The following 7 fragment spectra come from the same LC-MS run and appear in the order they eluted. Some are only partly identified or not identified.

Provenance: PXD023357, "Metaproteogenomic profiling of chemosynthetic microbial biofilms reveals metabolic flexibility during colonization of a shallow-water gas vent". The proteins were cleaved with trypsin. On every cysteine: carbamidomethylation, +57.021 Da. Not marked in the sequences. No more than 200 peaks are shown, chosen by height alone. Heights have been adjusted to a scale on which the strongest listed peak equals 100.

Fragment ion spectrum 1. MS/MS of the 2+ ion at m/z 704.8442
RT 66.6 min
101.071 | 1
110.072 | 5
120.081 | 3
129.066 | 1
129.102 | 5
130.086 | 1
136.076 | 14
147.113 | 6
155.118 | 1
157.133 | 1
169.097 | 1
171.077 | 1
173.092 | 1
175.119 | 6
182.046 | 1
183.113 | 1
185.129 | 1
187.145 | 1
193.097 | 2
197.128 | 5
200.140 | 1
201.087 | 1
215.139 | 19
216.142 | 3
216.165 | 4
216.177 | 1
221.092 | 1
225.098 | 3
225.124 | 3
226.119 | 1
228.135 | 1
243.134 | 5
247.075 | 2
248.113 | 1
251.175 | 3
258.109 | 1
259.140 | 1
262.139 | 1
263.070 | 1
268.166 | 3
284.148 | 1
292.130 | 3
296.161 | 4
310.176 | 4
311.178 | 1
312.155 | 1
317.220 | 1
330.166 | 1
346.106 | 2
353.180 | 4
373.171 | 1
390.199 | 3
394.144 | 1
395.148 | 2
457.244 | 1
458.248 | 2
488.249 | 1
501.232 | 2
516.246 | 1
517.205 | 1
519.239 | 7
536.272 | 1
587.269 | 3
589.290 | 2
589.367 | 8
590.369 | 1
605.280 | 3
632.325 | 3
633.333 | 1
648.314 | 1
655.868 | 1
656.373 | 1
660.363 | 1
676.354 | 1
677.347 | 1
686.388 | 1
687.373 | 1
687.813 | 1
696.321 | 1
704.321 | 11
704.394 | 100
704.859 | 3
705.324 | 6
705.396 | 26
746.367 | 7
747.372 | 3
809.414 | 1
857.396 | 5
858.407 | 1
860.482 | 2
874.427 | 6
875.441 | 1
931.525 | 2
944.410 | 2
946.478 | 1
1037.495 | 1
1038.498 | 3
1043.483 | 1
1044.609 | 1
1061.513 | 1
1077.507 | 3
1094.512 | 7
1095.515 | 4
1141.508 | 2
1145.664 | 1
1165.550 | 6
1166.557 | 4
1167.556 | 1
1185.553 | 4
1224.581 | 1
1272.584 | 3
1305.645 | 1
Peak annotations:
mz,ion
101.071,imm(Q)
129.066,internal-AG
129.102,y1-H2O
130.086,y1-NH3
136.076,imm(Y)
147.113,y1
157.133,internal-LA-CO
185.129,internal-LA
193.097,internal-GY-CO
200.140,internal-NI-CO
215.139,a2
216.142,a2 M+1
221.092,internal-GY
225.124,b2-H2O
228.135,internal-NI
243.134,b2
258.109,internal-EQ
262.139,y2
292.130,internal-YQ
296.161,b3-H2O
353.180,b4-H2O
373.171,y3-NH3
390.199,y3
501.232,y4-H2O
516.246,b5-H2O
519.239,y4
632.325,y5
633.333,y5 M+1
746.367,y6
747.372,y6 M+1
857.396,y7-NH3
874.427,y7
1037.495,y8
1038.498,y8 M+1
1094.512,y9
1095.515,y9 M+1
1165.550,y10
1166.557,y10 M+1
1167.556,y10 M+2
Plausible peptides:
- ELAGYQNIEQDK at M+1 - 0.99

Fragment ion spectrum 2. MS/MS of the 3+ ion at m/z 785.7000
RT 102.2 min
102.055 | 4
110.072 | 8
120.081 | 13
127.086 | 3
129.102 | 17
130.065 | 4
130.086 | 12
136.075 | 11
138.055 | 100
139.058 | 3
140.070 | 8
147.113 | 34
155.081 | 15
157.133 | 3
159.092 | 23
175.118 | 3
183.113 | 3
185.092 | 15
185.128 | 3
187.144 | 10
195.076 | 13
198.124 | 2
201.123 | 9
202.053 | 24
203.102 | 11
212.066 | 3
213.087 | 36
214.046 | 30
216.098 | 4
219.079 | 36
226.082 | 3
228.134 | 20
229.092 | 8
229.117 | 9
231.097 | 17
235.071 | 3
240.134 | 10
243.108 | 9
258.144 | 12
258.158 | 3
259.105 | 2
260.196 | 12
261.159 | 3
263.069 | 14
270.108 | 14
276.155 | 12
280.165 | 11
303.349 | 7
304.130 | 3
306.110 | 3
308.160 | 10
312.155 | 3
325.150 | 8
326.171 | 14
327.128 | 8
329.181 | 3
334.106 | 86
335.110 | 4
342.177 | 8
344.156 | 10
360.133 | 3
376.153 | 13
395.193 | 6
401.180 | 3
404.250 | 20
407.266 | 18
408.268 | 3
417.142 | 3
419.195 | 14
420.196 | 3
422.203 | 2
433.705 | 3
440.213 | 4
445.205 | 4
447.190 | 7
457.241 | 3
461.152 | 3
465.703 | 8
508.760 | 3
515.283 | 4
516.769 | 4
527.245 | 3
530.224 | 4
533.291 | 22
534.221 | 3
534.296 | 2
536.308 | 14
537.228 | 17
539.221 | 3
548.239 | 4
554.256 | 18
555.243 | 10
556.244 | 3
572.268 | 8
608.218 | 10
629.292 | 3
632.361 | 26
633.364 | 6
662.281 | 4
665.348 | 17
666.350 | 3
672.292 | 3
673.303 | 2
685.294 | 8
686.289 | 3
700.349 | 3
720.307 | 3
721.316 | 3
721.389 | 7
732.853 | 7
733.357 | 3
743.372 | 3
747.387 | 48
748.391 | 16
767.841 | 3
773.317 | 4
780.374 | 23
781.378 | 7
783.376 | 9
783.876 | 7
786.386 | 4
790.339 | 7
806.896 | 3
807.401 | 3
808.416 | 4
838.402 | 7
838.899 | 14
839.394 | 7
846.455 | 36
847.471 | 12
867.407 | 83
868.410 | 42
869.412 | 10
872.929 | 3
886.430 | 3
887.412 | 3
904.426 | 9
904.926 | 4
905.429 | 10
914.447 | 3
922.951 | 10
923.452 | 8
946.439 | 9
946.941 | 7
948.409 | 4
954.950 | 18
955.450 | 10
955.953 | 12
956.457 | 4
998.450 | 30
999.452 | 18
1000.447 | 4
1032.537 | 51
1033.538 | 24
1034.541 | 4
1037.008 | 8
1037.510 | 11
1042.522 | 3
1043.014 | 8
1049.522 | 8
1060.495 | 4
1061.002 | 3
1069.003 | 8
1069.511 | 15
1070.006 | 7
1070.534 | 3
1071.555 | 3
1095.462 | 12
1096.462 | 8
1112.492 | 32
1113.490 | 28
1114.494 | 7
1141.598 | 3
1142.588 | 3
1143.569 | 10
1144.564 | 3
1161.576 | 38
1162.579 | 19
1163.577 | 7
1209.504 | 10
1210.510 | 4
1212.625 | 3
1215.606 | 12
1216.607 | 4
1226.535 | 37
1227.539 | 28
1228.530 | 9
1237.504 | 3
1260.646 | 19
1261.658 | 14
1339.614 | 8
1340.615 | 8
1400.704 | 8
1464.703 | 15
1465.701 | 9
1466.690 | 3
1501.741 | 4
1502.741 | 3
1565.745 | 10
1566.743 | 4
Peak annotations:
mz,ion
102.055,imm(E)
129.102,y1-H2O
130.086,y1-NH3
147.113,y1
159.092,imm(W)
258.144,y2-H2O
276.155,y2
304.130,a3
306.110,internal-TGM[+15.9949]
329.181,internal-LTN
344.156,internal-TNQ
376.153,internal-M[+15.9949]VE
401.180,internal-WVD
404.250,y3
445.205,b4
457.241,internal-LTNQ
515.283,y4-H2O
516.769,y8^2
530.224,internal-EWVD
533.291,y4
534.296,y4 M+1
632.361,y5
633.364,y5 M+1
732.853,y12^2
733.357,y12^2 M+1
747.387,y6
748.391,y6 M+1
783.376,y13^2
783.876,y13^2 M+1
838.402,y14-H2O^2
838.899,y14-NH3^2
839.394,y14-NH3^2 M+1
846.455,y7
904.426,y15^2
904.926,y15^2 M+1
905.429,y15^2 M+2
922.951,y16-CH4SO^2
923.452,y16-CH4SO^2 M+1
954.950,y16^2
955.450,y16^2 M+1
955.953,y16^2 M+2
956.457,y16^2 M+3
1032.537,y8
1033.538,y8 M+1
1034.541,y8 M+2
1143.569,y9-H2O
1144.564,y9-H2O M+1
1161.576,y9
1162.579,y9 M+1
1163.577,y9 M+2
1260.646,y10
1261.658,y10 M+1
1400.704,y12-CH4SO
1464.703,y12
1465.701,y12 M+1
1501.741,y13-CH4SO
1502.741,y13-CH4SO M+1
1565.745,y13
1566.743,y13 M+1
Plausible peptides:
- AMELTNQTGM[+15.9949]VEWVDVEKEK at M+2 - 0.80
- AMELTN[+0.9840]QTGM[+15.9949]VEWVDVEKEK at M+1 - 0.10

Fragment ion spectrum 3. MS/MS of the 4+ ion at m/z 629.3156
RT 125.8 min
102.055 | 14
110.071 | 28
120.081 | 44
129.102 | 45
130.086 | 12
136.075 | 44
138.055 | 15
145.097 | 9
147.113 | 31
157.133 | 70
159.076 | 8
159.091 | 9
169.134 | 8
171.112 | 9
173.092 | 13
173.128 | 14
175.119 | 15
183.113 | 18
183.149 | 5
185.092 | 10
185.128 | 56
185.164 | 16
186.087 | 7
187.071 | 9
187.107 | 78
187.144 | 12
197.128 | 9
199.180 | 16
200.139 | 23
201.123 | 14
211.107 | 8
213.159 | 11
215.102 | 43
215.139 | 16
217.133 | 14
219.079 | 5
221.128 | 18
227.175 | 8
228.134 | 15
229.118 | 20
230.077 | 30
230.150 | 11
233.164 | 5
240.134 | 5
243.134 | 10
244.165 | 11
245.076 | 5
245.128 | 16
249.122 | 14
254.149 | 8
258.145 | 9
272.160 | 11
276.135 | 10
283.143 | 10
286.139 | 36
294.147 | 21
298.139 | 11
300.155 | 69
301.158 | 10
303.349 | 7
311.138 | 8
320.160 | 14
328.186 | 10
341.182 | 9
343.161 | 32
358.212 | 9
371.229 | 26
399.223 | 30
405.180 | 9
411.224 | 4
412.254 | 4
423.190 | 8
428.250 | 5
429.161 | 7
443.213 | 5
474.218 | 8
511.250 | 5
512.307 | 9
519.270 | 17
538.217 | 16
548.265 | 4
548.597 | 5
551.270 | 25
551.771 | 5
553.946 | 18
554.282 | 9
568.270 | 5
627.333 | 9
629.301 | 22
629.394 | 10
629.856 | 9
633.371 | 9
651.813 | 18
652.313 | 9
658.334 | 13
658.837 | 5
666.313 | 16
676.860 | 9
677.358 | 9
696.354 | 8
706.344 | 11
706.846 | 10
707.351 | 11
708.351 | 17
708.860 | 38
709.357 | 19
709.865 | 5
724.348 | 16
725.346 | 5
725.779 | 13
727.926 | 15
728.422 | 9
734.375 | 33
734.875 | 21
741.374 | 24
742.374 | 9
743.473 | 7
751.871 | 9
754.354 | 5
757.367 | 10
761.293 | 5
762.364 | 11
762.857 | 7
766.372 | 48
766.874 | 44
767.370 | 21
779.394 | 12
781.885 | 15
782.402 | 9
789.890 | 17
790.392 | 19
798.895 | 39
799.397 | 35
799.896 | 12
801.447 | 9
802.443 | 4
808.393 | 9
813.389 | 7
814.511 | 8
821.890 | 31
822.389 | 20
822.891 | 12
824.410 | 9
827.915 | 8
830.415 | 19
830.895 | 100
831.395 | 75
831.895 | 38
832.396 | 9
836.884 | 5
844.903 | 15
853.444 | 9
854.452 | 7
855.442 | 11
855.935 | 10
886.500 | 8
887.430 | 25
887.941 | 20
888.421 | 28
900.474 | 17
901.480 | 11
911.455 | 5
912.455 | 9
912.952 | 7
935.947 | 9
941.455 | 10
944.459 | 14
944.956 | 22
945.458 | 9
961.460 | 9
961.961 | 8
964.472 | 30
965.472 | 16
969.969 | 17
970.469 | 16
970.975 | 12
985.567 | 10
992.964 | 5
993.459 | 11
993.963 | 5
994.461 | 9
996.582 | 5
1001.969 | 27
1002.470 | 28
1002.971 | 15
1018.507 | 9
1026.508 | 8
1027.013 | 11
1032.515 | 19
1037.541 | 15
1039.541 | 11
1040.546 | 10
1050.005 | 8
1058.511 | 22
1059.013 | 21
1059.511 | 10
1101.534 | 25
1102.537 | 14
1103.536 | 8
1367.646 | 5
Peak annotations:
mz,ion
102.055,imm(E)
110.071,imm(H)
129.102,y1-H2O
130.086,y1-NH3
147.113,y1
157.133,a2
185.128,b2
230.150,y2-CH4SO
272.160,a3
276.135,y2-H2O
286.139,internal-ADV
294.147,y2
300.155,b3
301.158,b3 M+1
328.186,internal-DVL
371.229,a4
399.223,b4
405.180,y3-H2O
423.190,y3
443.213,internal-DVLD
474.218,y4-CH4SO
512.307,b5
538.217,y4
554.282,y19^4
627.333,b6
666.313,y5
724.348,b7-H2O
725.346,b7-H2O M+1
762.364,y6-NH3
779.394,y6
824.410,b8-NH3
827.915,y14-H2O^2
992.964,y17-NH3^2
993.459,y17-NH3^2 M+1
993.963,y17-NH3^2 M+2
994.461,y17-NH3^2 M+3
Plausible peptides:
- IADVLDN[+0.9840]VEDAELHAKIKDEM[+15.9949]K at M+1 - 0.85
- IADVLDNVEDAELHAKIKDEM[+15.9949]K at M+2 - 0.05

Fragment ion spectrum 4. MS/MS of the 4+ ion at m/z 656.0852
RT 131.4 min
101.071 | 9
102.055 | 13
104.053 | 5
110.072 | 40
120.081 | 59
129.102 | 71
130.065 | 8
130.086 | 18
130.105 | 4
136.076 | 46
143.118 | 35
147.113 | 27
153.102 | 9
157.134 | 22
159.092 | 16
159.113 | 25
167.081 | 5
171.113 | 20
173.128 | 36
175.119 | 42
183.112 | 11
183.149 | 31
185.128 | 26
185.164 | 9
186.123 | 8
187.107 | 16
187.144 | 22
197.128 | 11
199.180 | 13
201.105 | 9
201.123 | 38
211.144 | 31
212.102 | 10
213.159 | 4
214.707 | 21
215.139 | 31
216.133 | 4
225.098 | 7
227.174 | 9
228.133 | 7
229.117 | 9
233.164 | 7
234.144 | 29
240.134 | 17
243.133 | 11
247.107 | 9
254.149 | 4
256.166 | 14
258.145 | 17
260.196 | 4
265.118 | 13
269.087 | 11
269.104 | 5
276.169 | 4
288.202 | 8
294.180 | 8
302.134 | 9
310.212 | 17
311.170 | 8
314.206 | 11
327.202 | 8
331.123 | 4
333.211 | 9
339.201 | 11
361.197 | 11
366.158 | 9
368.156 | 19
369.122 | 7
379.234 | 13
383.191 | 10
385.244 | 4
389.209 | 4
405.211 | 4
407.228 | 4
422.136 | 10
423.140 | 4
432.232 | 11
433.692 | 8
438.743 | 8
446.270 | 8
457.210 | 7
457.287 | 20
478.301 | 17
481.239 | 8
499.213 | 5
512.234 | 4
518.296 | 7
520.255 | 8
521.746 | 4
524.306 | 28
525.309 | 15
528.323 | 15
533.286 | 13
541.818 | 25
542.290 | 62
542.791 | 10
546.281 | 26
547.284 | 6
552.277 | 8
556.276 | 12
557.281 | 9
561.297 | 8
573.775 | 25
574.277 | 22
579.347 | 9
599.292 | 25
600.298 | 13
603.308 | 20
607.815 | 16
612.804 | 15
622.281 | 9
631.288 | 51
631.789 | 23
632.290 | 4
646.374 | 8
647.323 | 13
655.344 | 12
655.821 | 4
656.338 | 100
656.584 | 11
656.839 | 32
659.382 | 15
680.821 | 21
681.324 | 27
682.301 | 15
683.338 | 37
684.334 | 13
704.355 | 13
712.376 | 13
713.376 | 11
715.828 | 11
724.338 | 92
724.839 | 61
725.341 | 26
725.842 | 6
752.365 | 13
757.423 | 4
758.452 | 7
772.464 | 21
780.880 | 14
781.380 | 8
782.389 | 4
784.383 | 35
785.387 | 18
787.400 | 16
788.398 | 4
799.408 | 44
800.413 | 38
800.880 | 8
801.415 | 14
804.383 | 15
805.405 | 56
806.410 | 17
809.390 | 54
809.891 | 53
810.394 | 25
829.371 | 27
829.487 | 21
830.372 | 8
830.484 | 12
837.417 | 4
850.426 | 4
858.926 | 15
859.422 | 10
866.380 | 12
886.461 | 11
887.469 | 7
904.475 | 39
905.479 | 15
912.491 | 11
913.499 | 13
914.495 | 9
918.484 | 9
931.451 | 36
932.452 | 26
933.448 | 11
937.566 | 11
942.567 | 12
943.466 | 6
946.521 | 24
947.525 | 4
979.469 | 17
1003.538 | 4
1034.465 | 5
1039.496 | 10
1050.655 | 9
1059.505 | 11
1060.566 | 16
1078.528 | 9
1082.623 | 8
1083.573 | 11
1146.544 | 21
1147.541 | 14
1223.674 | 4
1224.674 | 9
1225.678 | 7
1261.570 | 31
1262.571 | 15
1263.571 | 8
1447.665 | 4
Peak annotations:
mz,ion
101.071,imm(Q)
102.055,imm(E)
110.072,imm(H)
120.081,imm(F)
159.092,imm(W)
175.119,y1
276.169,b2
302.134,internal-SVD
331.123,internal-DSQ
361.197,y2
405.211,b3
432.232,y3
518.296,b4
521.746,y8-NH3^2
546.281,y4
547.284,y4 M+1
573.775,y9^2
574.277,y9^2 M+1
622.281,y10-H2O^2
631.288,y10^2
631.789,y10^2 M+1
632.290,y10^2 M+2
680.821,y11^2
681.324,y11^2 M+1
683.338,y5
715.828,y12-NH3^2
724.338,y12^2
724.839,y12^2 M+1
725.341,y12^2 M+2
725.842,y12^2 M+3
784.383,y6
785.387,y6 M+1
787.400,b7-H2O
788.398,b7-H2O M+1
805.405,b7
806.410,b7 M+1
858.926,y15^2
859.422,y15^2 M+1
886.461,b8-H2O
887.469,b8-H2O M+1
904.475,b8
905.479,b8 M+1
931.451,y7
932.452,y7 M+1
933.448,y7 M+2
1059.505,y8
1146.544,y9
1147.541,y9 M+1
1261.570,y10
1262.571,y10 M+1
1263.571,y10 M+2
1447.665,y12
Plausible peptides:
- FKELGTEVIGVSVDSQFTHNAWR at M+1 - 0.98

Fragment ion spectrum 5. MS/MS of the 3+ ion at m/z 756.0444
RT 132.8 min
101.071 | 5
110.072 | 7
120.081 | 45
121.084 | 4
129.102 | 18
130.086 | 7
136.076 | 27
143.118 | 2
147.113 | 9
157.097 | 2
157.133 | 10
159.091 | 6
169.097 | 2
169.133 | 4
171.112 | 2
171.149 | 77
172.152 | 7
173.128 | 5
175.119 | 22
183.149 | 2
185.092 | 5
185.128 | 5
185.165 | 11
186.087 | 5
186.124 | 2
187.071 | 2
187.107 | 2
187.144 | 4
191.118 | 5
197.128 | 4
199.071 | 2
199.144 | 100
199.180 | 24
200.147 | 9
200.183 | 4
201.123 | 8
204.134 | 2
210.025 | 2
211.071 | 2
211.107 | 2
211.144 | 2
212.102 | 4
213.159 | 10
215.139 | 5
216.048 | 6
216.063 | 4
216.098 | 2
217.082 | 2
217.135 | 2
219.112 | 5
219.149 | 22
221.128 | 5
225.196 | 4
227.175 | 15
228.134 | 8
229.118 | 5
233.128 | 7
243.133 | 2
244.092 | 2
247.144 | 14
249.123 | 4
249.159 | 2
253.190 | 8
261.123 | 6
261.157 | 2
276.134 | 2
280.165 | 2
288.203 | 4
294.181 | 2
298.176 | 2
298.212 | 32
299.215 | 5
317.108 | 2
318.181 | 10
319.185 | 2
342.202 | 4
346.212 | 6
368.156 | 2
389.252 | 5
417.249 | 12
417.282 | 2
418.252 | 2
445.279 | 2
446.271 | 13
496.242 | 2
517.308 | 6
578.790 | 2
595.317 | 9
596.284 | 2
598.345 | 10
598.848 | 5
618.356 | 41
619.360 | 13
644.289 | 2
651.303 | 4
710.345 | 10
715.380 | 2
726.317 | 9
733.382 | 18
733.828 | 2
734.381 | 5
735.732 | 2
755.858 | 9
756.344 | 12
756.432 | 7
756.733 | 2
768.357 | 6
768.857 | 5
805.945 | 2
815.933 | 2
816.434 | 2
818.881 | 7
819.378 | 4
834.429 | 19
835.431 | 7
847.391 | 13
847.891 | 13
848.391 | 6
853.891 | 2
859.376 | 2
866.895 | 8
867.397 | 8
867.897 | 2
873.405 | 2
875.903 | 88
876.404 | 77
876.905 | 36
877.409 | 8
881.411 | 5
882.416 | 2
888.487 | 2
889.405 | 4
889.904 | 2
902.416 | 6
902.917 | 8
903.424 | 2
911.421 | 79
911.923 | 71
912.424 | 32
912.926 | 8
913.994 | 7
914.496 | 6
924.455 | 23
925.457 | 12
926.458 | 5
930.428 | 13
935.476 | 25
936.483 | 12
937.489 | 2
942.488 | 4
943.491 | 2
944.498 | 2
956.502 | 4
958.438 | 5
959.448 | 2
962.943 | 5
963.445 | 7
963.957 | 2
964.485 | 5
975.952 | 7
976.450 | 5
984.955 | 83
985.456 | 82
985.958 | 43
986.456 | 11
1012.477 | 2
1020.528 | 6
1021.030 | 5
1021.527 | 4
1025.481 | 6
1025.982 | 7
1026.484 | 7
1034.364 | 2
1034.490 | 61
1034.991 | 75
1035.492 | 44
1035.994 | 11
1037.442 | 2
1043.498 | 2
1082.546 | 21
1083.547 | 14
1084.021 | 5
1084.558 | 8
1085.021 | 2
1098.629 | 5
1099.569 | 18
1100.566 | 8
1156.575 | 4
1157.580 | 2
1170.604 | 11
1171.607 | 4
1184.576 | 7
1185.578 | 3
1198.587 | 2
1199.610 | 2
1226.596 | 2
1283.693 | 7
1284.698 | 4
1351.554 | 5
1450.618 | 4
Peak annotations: no ion series assigned
Plausible peptides: unassigned

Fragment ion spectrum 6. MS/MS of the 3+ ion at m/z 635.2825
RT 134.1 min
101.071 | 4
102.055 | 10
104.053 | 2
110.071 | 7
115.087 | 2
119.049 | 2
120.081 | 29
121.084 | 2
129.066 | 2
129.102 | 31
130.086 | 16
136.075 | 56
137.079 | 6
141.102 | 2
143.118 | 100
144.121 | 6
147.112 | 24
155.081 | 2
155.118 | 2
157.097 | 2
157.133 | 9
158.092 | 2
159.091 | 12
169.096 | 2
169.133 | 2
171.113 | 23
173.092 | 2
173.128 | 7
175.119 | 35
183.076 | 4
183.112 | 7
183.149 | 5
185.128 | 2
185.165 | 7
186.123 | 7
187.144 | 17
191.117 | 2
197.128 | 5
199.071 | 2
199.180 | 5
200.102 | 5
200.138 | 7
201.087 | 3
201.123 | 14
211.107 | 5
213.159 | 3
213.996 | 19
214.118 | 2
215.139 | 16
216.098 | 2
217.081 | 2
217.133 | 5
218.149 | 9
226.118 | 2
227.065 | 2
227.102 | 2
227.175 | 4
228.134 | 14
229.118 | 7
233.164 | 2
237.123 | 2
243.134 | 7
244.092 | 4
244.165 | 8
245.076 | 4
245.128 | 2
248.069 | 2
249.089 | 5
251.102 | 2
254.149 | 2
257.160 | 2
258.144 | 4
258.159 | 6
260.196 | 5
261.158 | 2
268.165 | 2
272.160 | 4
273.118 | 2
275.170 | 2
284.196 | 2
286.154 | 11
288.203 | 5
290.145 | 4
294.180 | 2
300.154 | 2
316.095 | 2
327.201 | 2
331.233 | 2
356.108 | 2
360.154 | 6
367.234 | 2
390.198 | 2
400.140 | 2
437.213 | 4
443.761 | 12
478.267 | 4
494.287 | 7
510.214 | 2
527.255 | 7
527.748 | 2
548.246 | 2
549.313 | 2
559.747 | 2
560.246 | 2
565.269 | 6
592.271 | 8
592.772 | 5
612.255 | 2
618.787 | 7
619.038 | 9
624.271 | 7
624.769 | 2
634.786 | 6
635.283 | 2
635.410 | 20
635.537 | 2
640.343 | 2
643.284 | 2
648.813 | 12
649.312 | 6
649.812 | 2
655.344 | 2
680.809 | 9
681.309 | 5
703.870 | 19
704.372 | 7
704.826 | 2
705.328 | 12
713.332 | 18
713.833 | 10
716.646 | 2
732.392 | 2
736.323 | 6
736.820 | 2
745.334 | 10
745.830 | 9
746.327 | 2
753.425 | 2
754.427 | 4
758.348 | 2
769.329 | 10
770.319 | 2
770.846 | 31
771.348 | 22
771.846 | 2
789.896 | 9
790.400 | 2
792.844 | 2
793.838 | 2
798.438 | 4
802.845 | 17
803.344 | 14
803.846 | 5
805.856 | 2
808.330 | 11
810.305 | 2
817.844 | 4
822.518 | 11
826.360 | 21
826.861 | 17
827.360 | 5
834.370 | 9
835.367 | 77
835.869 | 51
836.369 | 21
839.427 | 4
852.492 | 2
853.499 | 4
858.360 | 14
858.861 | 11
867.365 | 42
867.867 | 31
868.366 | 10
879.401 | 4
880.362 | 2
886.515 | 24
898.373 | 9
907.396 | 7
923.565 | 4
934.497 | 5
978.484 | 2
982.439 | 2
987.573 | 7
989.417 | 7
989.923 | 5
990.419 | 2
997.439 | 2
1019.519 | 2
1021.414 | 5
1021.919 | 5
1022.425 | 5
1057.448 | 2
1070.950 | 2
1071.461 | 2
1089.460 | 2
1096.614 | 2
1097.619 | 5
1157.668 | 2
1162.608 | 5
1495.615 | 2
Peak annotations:
mz,ion
101.071,imm(Q)
102.055,imm(E)
104.053,imm(M)
120.081,imm(F)
121.084,imm(F) M+1
143.118,a2
144.121,a2 M+1
158.092,y1-NH3
171.113,b2
175.119,y1
272.160,a3
273.118,y2-NH3
290.145,y2
300.154,b3
437.213,y3
548.246,y4-NH3
565.269,y4
592.271,y10-CH4SO^2
592.772,y10-CH4SO^2 M+1
624.271,y10^2
624.769,y10^2 M+1
635.283,prec^3
648.813,y11-CH4SO^2
649.312,y11-CH4SO^2 M+1
649.812,y11-CH4SO^2 M+2
680.809,y11^2
681.309,y11^2 M+1
705.328,y6-CH4SO
713.332,y12-CH4SO^2
713.833,y12-CH4SO^2 M+1
736.323,y12-H2O^2
736.820,y12-H2O^2 M+1
745.334,y12^2
745.830,y12^2 M+1
746.327,y12^2 M+2
769.329,y6
770.846,y13-CH4SO^2
771.348,y13-CH4SO^2 M+1
771.846,y13-CH4SO^2 M+2
793.838,y13-H2O^2
802.845,y13^2
803.344,y13^2 M+1
803.846,y13^2 M+2
808.330,b7
834.370,y7-CH4SO
835.367,y14-CH4SO^2
835.869,y14-CH4SO^2 M+1
836.369,y14-CH4SO^2 M+2
858.360,y14-H2O^2
858.861,y14-H2O^2 M+1
867.365,y14^2
867.867,y14^2 M+1
868.366,y14^2 M+2
879.401,a8
880.362,y7-H2O
898.373,y7
907.396,b8
997.439,y8
Plausible peptides:
- GIEDELEVVEGM[+15.9949]QFDR with a sodium ion in place of a proton (+21.982 Da) (unlocalised) - 0.90

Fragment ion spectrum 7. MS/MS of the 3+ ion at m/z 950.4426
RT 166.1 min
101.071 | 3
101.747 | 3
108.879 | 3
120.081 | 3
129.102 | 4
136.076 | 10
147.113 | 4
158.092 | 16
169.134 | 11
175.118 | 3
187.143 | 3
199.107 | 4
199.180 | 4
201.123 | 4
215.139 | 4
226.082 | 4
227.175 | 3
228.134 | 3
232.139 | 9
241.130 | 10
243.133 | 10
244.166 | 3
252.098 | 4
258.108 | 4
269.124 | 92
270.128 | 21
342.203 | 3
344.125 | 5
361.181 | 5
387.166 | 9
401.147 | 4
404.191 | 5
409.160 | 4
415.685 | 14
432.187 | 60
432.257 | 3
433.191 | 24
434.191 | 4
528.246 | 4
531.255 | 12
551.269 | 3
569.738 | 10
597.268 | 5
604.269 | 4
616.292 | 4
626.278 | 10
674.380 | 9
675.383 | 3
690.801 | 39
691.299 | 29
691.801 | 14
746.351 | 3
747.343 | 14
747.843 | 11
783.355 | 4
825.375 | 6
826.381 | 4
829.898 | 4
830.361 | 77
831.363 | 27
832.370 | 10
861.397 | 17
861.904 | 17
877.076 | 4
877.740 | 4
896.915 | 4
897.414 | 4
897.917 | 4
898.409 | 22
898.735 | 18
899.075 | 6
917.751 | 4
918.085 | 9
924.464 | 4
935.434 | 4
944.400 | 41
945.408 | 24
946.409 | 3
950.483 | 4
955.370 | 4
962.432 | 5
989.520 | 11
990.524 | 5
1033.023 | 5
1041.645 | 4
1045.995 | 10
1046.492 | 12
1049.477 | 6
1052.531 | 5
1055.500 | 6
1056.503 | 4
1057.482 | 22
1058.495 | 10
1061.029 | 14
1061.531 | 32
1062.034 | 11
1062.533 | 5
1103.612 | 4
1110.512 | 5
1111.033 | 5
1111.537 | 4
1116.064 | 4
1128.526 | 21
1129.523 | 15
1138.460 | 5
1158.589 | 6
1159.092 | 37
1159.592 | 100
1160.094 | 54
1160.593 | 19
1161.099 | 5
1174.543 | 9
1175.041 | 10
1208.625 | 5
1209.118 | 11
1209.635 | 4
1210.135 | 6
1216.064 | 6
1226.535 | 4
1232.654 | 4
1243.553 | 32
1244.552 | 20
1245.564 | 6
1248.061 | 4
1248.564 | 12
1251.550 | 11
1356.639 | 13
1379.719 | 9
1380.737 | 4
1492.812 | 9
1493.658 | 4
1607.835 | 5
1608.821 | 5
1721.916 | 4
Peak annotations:
mz,ion
101.071,imm(Q)
129.102,a2
158.092,y1-NH3
175.118,y1
232.139,y2
342.203,internal-LID
361.181,y3
415.685,y7^2
604.269,y5
830.361,y7
831.363,y7 M+1
832.370,y7 M+2
898.409,y23^3
898.735,y23^3 M+1
899.075,y23^3 M+2
944.400,y8
945.408,y8 M+1
946.409,y8 M+2
1057.482,y9
1058.495,y9 M+1
1110.512,y10-H2O
1128.526,y10
1129.523,y10 M+1
1174.543,y20^2
1175.041,y20^2 M+1
1216.064,y21-CH4SO^2
1226.535,y11-NH3
1243.553,y11
1244.552,y11 M+1
1245.564,y11 M+2
1248.061,y21^2
1356.639,y12
Plausible peptides:
- VGPTM[+15.9949]EEDELIQLIDALNPENEEGR + a sodium ion in place of a proton (+21.982 Da) (site open) - 0.90